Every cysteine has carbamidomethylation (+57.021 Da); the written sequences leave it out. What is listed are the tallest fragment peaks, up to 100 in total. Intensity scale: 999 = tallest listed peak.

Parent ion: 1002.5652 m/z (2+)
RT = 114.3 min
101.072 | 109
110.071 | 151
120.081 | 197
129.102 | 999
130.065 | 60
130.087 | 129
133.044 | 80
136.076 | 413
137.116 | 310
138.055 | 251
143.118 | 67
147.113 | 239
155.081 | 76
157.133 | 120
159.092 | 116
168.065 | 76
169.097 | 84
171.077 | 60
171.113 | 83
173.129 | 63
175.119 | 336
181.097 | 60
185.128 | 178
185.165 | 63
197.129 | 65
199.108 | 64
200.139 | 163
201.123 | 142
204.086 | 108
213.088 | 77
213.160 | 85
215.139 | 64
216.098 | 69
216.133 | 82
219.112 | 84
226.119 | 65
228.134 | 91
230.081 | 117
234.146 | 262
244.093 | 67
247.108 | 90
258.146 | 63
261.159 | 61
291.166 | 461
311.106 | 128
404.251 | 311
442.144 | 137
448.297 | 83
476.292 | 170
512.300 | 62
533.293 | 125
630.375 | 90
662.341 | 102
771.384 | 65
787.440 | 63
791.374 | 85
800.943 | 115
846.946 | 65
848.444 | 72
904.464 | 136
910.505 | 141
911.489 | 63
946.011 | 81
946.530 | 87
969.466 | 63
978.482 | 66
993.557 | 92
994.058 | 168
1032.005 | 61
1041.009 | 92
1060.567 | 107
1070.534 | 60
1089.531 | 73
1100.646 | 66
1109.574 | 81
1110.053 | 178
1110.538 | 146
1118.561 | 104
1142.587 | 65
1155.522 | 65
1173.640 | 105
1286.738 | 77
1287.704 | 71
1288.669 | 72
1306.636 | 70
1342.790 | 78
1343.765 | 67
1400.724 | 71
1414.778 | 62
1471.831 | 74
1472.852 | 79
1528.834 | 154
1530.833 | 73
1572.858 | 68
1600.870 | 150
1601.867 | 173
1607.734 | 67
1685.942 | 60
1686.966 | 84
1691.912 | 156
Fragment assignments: 101.072: imm Q; 129.102: y1-H2O; 130.087: y1-NH3; 136.076: imm Y; 147.113: y1; 157.133: a2; 185.128: b2; 216.133: y2-H2O; 234.146: y2; 258.146: LGS internal; 291.166: y3; 404.251: y4; 476.292: b4; 533.293: y5; 662.341: y6; 791.374: y7; 800.943: b13^2+; 904.464: y8; 910.505: y15^2+; 946.011: y16^2+; 993.557: prec-H2O^2+; 994.058: prec-NH3^2+; 1060.567: y9; 1100.646: b9; 1173.640: y10; 1286.738: y11; 1342.790: b11; 1414.778: y12; 1471.831: b12; 1528.834: y13; 1600.870: b13; 1601.867: b13 iso1; 1691.912: y14
Likeliest peptide: LAKYNQLLRIEEELGSK, very high
Modified residues: none | Formula: C89H150N24O28 | Theoretical neutral mass: 2003.1051 Da | Precursor mass error: +5.3 ppm | Explained intensity: 48% | Bonds covered: 16 of 16 | Species: Homo sapiens | Precursor neutral mass: 2003.116 Da | Order not shown by the fragments: none

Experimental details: Sample: Homo sapiens. Recorded for this sample: material: breast tumour tissue (FFPE) spiked with super-SILAC mix. Proteins were cut into peptides with trypsin. Fragmentation = HCD.